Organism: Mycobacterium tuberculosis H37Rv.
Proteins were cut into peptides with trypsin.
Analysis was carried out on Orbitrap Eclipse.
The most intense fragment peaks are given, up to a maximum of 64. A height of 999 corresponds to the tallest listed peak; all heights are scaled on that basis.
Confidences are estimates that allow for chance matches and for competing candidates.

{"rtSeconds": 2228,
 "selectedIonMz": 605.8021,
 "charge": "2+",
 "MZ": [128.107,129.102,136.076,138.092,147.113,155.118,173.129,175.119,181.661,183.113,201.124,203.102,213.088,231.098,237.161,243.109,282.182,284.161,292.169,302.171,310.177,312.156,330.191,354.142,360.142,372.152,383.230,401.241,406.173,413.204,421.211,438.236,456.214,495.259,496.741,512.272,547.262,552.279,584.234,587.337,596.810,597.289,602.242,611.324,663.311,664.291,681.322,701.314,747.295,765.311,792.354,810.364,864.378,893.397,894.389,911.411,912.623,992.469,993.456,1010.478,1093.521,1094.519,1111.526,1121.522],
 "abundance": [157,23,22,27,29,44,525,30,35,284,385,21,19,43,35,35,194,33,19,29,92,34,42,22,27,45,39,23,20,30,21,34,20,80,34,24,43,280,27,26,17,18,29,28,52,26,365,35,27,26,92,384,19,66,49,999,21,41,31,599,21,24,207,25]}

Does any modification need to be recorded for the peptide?
Modifications to report: none.

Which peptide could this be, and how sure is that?
VTVTEEGGQYK (very strong, 99%)

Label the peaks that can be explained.
| m/z | ion |
|---|---|
| 129.102 | y1-H2O |
| 136.076 | immonium Y |
| 147.113 | y1 |
| 173.129 | a2 |
| 183.113 | b2-H2O |
| 201.124 | b2 |
| 203.102 | internal TE-CO |
| 213.088 | internal TE-H2O |
| 231.098 | internal TE |
| 243.109 | internal GGQ |
| 282.182 | b3-H2O |
| 284.161 | internal TVT-H2O |
| 302.171 | internal TVT |
| 310.177 | y2 |
| 360.142 | internal TEE |
| 372.152 | internal EGGQ |
| 383.230 | b4-H2O |
| 401.241 | b4 |
| 406.173 | internal GGQY |
| 421.211 | y3-NH3 |
| 438.236 | y3 |
| 456.214 | y8++ |
| 495.259 | y4 |
| 496.741 | y9-H2O++ |
| 512.272 | b5-H2O |
| 547.262 | y10-H2O++ |
| 552.279 | y5 |
| 597.289 | parent-NH3++ |
| 663.311 | y6-H2O |
| 664.291 | y6-NH3 |
| 681.322 | y6 |
| 792.354 | y7-H2O |
| 810.364 | y7 |
| 893.397 | y8-H2O |
| 894.389 | y8-NH3 |
| 911.411 | y8 |
| 992.469 | y9-H2O |
| 993.456 | y9-NH3 |
| 1010.478 | y9 |
| 1093.521 | y10-H2O |
| 1094.519 | y10-H2O 13C |
| 1111.526 | y10 |

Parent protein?
Uncharacterized protein Rv1363c (Rv1363c, P9WLZ9), residues 243 to 253.

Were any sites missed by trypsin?
There are none.